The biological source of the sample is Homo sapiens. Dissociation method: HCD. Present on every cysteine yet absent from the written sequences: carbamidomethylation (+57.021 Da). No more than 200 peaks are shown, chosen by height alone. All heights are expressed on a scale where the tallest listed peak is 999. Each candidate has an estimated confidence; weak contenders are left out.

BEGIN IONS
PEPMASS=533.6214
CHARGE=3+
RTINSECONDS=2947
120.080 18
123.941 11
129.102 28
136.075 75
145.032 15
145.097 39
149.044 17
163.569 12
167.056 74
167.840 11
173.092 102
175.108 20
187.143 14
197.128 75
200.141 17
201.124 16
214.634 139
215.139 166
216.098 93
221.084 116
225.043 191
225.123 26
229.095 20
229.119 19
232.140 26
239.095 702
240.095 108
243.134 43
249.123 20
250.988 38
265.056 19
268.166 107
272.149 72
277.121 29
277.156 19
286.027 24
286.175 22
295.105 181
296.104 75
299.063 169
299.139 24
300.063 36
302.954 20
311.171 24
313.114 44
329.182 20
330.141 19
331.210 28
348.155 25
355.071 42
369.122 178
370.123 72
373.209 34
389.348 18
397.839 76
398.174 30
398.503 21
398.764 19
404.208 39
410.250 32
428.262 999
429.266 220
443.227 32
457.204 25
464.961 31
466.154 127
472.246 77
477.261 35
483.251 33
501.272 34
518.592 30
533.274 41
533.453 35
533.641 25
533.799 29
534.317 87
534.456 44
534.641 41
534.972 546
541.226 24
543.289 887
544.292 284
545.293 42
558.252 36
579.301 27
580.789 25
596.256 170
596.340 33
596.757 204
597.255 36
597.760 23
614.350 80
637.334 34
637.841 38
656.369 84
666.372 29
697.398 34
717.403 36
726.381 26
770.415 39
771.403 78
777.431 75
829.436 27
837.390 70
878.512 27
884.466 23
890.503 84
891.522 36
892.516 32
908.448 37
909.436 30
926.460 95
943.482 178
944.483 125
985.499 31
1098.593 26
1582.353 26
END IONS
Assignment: ATLSQITNNIDPVGR
Conf.: high
Formula: C67H115N21O24
Precursor error: -0.0 ppm
Intensity explained: 47%
Backbone bonds with an ion: 12 of 14
Species: Homo sapiens
Ions assigned:
- y2, 232.140
- y3, 331.210
- y4, 428.262
- y4++, 214.634
- y5, 543.289
- y5++, 272.149
- y6, 656.369
- y7, 770.415
- y8, 884.466
- y9, 985.499
- y10, 1098.593
- b2, 173.092
- b3, 286.175
- b4, 373.209
- b5, 501.272
- b6, 614.350
- b8, 829.436
- b9, 943.482
- y4-H2O, 410.250
- b3-H2O, 268.166
- b5-H2O, 483.251
- b6-H2O, 596.340
- b7-H2O, 697.398
- b9-NH3, 926.460
- a2, 145.097
- int TL-CO, 187.143
- int PV, 197.128
- int LS, 201.124
- int TL, 215.139
- int SQ, 216.098
- int NN, 229.095
- int ID, 229.119
- int LSQ-H2O, 311.171
- int LSQ, 329.182
- int TNN, 330.141
- int ITNN, 443.227
- int NNID, 457.204
- y4 13C, 429.266
- y5 13C, 544.292
- y5 13C2, 545.293
- b9 13C, 944.483